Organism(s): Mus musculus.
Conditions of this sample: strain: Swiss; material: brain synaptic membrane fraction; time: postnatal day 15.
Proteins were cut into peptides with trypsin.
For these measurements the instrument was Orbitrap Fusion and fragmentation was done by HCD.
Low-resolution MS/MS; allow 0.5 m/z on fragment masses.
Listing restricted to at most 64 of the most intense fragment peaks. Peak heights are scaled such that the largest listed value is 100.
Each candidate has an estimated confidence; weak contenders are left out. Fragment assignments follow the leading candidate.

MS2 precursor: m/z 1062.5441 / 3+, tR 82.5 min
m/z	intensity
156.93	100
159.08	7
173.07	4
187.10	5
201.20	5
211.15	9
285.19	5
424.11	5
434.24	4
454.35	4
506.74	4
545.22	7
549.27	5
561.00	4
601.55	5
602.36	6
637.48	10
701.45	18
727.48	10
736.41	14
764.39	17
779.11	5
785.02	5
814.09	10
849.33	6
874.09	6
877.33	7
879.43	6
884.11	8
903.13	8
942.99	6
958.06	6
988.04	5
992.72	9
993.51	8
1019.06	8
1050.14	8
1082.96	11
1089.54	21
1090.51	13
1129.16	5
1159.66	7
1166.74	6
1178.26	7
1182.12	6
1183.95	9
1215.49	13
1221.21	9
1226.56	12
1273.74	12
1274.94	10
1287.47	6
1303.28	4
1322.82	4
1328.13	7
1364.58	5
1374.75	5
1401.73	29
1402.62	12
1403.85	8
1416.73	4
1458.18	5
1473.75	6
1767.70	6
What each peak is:
764.39,y8
879.43,y9
992.72,y10
1089.54,y11
545.22,y11++
1401.73,y15
701.45,y15++
201.20,b2
1473.75,b14
156.93,y1-H2O
173.07,a2
727.48,a8
1374.75,a13
1090.51,y11 M+1
Candidate peptides: {"SLPGSALELRYSQAPTLPSGAPLDPYGAGSGR": "90%"}
Mods: none; Calculated monoisotopic mass: 3184.6153 Da; Error: -1.5 ppm; Share of listed intensity explained: 42%; From protein: Liprin-alpha-3 (Ppfia3, P60469); Protein positions: 508-539; Species: Mus musculus; Observed mass: 3184.610 Da; Order not fixed by the main ion series: S1-L2, P3-A14, P15-L17, P18-A21, P25-R32